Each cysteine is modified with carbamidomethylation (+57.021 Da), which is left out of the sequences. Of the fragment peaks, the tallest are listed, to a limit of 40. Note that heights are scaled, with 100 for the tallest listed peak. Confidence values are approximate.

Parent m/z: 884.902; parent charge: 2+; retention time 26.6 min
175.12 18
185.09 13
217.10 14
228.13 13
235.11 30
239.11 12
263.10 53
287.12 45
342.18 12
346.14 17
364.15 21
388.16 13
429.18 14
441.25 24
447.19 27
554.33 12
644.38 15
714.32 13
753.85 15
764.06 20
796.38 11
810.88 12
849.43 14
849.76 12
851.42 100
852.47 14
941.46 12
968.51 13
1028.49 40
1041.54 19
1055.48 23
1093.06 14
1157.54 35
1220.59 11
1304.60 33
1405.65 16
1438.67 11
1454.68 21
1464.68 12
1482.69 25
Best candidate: FDTTFESARPTQTHM [firm, 99%]
Chemical formula: C76H113N21O26S; Calculated monoisotopic mass: 1767.7886 Da; Matched intensity: 55%; Backbone bonds with an ion: 9 of 14; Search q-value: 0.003; From protein: NAD-dependent protein deacylase sirtuin-6 (SIRT6, Q8N6T7); Protein positions: 82-96; Taxon: Homo sapiens; Measured neutral mass: 1767.789 Da; Termini: one end was not made by the enzyme; Order not fixed by the main ion series: F1-D2, A8-R9, P10-Q12, H14-M15
Fragment annotation:
263.10	b2
287.12	y2
1028.49	y9
1157.54	y10
1304.60	y11
235.11	a2
447.19	b4-H2O
1482.69	b13
1055.48	b9
1454.68	a13
364.15	b3
346.14	b3-H2O
1405.65	y12
753.85	y13(2+)
388.16	y3
714.32	y6
1464.68	b13-H2O
941.46	y8
239.11	internal-TH

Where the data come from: The sample was obtained from Homo sapiens. Recorded for this sample: strain: HEK293T; material: cells; treatment: paclitaxel (mitotic arrest); time: mitosis; medium: DMEM with 10% fetal bovine serum; extract: anti-FLAG immunoprecipitation, in-gel digest. Enzyme used for proteolysis: trypsin. The measurements used Q Exactive HF as the mass spectrometer and HCD for fragmentation.